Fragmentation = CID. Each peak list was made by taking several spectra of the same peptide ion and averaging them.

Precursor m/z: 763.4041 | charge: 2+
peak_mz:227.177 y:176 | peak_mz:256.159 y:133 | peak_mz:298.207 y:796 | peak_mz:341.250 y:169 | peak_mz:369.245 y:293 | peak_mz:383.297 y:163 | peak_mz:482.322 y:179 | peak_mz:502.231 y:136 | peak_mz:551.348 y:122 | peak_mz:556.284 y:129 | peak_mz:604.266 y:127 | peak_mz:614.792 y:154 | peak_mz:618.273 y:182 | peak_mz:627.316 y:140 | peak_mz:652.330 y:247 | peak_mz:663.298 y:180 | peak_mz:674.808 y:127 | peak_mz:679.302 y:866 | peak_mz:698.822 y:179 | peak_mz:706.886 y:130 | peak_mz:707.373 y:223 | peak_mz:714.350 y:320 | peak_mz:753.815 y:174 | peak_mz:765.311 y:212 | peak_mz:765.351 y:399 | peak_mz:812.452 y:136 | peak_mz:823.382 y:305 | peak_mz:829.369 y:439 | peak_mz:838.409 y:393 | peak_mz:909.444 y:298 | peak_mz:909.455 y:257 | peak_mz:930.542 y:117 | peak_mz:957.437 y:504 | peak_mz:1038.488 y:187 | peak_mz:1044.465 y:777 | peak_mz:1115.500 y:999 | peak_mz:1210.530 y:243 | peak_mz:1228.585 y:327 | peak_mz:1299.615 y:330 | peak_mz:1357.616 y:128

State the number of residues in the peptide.
It contains 14 residues.

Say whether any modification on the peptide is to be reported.
None to report.

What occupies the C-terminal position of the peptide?
Arginine [R].

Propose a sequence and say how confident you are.
ILAIASQDSASFFR
Confidence: 99%

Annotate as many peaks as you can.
[(227.177, "b2"), (256.159, "int AIA"), (298.207, "b3"), (369.245, "int LAIA"), (482.322, "b5"), (551.348, "b6-H2O"), (556.284, "y4"), (614.792, "y11 2+"), (627.316, "y5"), (714.350, "y6"), (812.452, "b8"), (829.369, "y7"), (957.437, "y8"), (1044.465, "y9"), (1115.500, "y10"), (1228.585, "y11"), (1299.615, "y12")]

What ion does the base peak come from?
Identity of m/z 1115.500: y10 - the last 10 residues (ASQDSASFFR), charge 1+.

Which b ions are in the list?
b2, b3, b5 and b8.